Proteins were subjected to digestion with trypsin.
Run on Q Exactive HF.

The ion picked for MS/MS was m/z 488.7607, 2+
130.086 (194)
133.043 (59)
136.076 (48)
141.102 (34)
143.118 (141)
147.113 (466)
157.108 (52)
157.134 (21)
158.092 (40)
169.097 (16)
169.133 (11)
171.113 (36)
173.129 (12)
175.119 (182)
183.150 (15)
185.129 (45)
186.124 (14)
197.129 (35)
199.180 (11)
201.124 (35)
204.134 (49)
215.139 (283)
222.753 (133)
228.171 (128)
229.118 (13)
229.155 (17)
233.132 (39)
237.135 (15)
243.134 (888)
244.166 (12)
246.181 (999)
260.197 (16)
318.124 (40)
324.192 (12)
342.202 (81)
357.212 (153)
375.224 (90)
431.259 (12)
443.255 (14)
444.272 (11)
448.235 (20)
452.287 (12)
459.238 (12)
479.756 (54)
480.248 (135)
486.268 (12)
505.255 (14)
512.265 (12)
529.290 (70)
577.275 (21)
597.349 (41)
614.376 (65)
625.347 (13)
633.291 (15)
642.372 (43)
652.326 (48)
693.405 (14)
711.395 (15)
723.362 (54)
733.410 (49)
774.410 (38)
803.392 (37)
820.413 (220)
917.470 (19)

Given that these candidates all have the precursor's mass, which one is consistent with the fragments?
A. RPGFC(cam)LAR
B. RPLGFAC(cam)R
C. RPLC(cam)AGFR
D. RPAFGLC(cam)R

D, that is, RPAFGLC(cam)R.

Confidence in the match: 99%
Fragment ions: 820.41 y7, 175.12 y1, 480.25 p-NH3^2, 529.29 b5, 614.38 a6, 133.04 immonium C(cam), 479.76 p-H2O^2, 723.36 y6, 157.11 y1-H2O, 652.33 y5, 642.37 b6, 158.09 y1-NH3, 318.12 y2-NH3, 803.39 y7-NH3, 448.24 y3, 237.14 b2-NH3, 505.26 y4, 625.35 b6-NH3, 512.27 b5-NH3